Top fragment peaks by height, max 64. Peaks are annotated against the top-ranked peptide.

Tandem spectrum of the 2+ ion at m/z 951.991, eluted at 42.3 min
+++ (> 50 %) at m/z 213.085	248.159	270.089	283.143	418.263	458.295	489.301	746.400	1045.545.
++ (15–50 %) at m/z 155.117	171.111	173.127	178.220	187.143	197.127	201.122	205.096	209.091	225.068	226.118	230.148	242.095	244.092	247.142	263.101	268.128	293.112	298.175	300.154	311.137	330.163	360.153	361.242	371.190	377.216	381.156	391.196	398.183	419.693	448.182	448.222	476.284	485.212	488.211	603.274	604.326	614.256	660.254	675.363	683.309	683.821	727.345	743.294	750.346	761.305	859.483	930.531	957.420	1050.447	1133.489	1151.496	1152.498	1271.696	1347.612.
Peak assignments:
| m/z | ion |
|---|---|
| 248.159 | y2 |
| 361.242 | y3 |
| 418.263 | y4 |
| 489.301 | y5 |
| 604.326 | y6 |
| 675.363 | y7 |
| 746.400 | y8 |
| 859.483 | y9 |
| 1045.545 | y11 |
| 230.148 | y2-18 |
| 398.183 | b3-18 |
| 485.212 | b4-18 |
| 614.256 | b5-18 |
| 727.345 | b6-18 |
| 244.092 | internal-DAG |
| 300.154 | internal-IDA |
| 330.163 | internal-SEL |
| 371.190 | internal-DAIA |
Peptide: MNK(+42.01)SELIDAIAADAGITK
Reliability: 60%
Close rivals: (+42.01)-MNKSELIDAIAADAGITK (35%)
Protein: Histone family protein DNA-binding protein (Fjoh_0139, A5FNN8) | Location: 1-18 | Organism: Flavobacterium johnsoniae | Precursor neutral mass: 1901.967 Da

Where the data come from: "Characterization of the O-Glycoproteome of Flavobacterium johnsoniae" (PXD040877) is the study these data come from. Species sampled: Flavobacterium johnsoniae UW101. The sample: strain: UW101; material: soluble fraction; extract: SDS-PAGE gel bands, trypsin digest. Proteins were subjected to digestion with trypsin. Instrument for these spectra: Orbitrap Fusion Lumos.